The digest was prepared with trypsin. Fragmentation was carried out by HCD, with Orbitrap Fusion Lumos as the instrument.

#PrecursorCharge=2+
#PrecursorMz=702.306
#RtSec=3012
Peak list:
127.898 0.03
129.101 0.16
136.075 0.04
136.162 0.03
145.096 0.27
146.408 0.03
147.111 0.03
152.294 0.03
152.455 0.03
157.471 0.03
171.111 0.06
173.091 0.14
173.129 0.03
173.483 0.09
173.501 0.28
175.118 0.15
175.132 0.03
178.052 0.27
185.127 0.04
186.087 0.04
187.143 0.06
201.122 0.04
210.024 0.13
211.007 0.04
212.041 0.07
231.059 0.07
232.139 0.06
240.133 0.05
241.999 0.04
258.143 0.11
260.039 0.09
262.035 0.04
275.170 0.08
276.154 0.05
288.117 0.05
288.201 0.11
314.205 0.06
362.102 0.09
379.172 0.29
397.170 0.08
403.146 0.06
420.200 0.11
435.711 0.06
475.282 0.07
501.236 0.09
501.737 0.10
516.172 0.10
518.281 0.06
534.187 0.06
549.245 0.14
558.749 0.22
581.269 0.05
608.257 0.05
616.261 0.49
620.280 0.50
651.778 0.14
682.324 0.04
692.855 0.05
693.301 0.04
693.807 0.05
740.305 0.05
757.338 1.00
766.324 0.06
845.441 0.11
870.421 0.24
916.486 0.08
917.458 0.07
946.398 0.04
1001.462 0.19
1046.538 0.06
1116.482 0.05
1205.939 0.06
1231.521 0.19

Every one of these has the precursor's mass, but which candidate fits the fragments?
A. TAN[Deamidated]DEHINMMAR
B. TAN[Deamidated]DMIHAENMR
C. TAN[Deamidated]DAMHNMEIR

B, sequence TAN[Deamidated]DMIHAENMR.

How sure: almost certain
Peak annotations: {"a2": 145.096, "b2": 173.091, "y1": 175.118, "int. N[Deamidated]D": 231.059, "b3": 288.117, "int. N[Deamidated]DM": 362.102, "y6²⁺": 379.172, "b4": 403.146, "y3": 420.200, "y7²⁺": 435.711, "y8²⁺": 501.236, "y8²⁺ isotope": 501.737, "b5-H2O": 516.172, "b5": 534.187, "y4": 549.245, "y9²⁺": 558.749, "y10²⁺": 616.261, "y5": 620.280, "y11²⁺": 651.778, "prec-H2O²⁺": 693.301, "prec-H2O²⁺ isotope": 693.807, "y6-NH3": 740.305, "y6": 757.338, "b7-H2O": 766.324, "y7": 870.421, "y8": 1001.462, "y9": 1116.482, "y10": 1231.521}